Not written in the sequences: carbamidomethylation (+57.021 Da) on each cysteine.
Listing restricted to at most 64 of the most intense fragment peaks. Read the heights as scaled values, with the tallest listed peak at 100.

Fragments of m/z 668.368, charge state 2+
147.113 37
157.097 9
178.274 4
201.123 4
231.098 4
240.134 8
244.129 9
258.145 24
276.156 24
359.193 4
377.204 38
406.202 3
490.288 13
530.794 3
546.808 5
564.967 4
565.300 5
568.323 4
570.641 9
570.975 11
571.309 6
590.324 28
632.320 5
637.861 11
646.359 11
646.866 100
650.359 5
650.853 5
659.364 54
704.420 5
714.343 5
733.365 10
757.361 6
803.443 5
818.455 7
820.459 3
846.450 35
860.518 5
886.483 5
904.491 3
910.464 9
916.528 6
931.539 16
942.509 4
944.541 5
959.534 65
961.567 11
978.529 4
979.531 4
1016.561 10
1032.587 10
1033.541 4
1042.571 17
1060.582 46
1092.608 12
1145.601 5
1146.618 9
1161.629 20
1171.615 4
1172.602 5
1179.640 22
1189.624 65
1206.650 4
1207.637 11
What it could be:
1. (carb)-LSMTRTLLTEK (prob. 90%)
Calculated monoisotopic mass: 1334.7228 Da
Intensity explained: 69%
Order not shown by the fragments: none
Peak assignments:
147.113 y1
157.097 b1
231.098 internal TE
244.129 b2
258.145 y2-18
276.156 y2
359.193 y3-18
377.204 y3
490.288 y4
530.794 b9^2
546.808 y9^2
590.324 y10^2
632.320 b5
659.364 precursor-18^2
704.420 y6
733.365 b6
818.455 a7
846.450 b7
860.518 y7
931.539 a8
942.509 b8-17
944.541 y8-17
959.534 b8
961.567 y8
1032.587 a9
1042.571 b9-18
1060.582 b9
1092.608 y9
1161.629 y10-18
1171.615 b10-18
1172.602 b10-17
1179.640 y10
1189.624 b10

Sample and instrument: The study's record names Homo sapiens and Mus musculus. Digest: trypsin. Data were collected with HCD fragmentation on Orbitrap Fusion Lumos.